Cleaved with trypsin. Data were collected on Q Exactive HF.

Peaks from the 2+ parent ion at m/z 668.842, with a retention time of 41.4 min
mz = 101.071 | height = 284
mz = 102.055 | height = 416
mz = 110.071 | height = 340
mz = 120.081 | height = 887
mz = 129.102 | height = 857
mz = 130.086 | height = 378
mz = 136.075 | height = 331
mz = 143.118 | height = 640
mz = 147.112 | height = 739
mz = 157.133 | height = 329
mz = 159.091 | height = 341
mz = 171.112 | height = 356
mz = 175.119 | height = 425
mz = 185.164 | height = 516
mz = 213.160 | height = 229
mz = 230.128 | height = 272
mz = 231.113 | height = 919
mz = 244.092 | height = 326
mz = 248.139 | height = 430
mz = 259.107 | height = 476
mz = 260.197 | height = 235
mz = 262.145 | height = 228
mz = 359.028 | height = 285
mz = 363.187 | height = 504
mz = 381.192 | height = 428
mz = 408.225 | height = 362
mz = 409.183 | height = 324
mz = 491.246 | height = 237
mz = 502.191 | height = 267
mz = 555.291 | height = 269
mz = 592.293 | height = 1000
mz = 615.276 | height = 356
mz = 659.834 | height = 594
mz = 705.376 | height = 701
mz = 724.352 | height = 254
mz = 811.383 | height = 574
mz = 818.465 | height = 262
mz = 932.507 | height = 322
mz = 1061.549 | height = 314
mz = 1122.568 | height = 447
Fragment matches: 101.071: a1, 102.055: immonium E, 120.081: immonium F, 129.102: y1-H2O, 130.086: y1-NH3, 147.112: y1, 244.092: int. EN, 248.139: a2, 259.107: b2-NH3, 262.145: y2, 363.187: y3, 491.246: y4, 502.191: b4-NH3, 592.293: y5, 615.276: b5-NH3, 659.834: precursor-H2O^2+, 705.376: y6, 818.465: y7, 932.507: y8, 1061.549: y9
Match: QFENLLTQTDK
P(correct): 99%
Modified residues: none
Formula: C58H93N15O21
Explained intensity: 55%
Bonds covered: 9 of 10
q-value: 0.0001